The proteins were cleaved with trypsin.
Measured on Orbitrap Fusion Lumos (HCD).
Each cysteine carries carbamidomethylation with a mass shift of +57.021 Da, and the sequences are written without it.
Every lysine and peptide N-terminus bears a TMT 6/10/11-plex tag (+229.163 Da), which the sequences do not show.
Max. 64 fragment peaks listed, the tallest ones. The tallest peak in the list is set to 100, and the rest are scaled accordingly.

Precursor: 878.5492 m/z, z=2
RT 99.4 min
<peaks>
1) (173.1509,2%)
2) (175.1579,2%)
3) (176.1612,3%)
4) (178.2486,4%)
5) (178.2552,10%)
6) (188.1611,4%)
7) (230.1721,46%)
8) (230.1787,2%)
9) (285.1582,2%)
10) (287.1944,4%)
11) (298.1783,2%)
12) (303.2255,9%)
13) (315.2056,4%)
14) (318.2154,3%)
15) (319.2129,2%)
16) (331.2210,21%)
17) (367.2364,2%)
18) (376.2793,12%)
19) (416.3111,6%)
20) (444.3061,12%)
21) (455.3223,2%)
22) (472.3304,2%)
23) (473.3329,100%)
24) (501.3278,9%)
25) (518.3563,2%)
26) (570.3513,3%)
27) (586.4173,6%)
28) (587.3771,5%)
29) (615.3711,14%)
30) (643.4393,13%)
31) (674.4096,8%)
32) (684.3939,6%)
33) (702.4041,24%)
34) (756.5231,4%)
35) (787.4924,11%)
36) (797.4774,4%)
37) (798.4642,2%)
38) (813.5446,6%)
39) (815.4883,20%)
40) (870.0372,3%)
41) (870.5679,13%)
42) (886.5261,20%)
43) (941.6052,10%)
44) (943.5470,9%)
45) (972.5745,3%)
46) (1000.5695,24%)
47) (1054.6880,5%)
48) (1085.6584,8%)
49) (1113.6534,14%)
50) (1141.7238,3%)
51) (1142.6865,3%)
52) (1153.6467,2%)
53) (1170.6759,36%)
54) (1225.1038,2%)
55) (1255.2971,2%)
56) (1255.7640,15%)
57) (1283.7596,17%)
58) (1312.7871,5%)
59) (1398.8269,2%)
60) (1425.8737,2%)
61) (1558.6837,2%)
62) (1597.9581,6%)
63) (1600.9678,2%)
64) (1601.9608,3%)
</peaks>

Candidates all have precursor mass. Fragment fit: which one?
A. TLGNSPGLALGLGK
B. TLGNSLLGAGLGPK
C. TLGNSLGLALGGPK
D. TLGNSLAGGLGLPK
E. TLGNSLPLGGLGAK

TLGNSLAGGLGLPK (D). A count of matched b and y ions gives 11 for A, 17 for B, 16 for C, 25 for D and 13 for E.

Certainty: 0.99
Matched peaks:
m/z 473.3329: y2+
m/z 230.1721: intact tag
m/z 1170.6759: b11+
m/z 1000.5695: b9+
m/z 702.4041: b5+
m/z 331.2210: b1+
m/z 815.4883: b6+
m/z 886.5261: b7+
m/z 1283.7596: b12+
m/z 1255.7640: y11+
m/z 1113.6534: b10+
m/z 615.3711: b4+
m/z 870.5679: y7+
m/z 643.4393: y4+
m/z 444.3061: b2+
m/z 376.2793: y1+
m/z 787.4924: a6+
m/z 941.6052: y8+
m/z 303.2255: a1+
m/z 943.5470: b8+
m/z 501.3278: b3+
m/z 674.4096: a5+
m/z 1085.6584: a10+
m/z 416.3111: a2+
m/z 813.5446: y6+
m/z 586.4173: y3+
m/z 684.3939: b5-H2O+
m/z 1312.7871: y12+
m/z 587.3771: a4+
m/z 1054.6880: y9+
m/z 797.4774: b6-H2O+
m/z 756.5231: y5+
m/z 972.5745: a9+
m/z 870.0372: precursor-NH3++
m/z 1142.6865: a11+
m/z 1141.7238: y10+
m/z 1153.6467: b11-NH3+
m/z 285.1582: internal LGN
m/z 1425.8737: y13+
m/z 455.3223: y2-H2O+
m/z 798.4642: b6-NH3+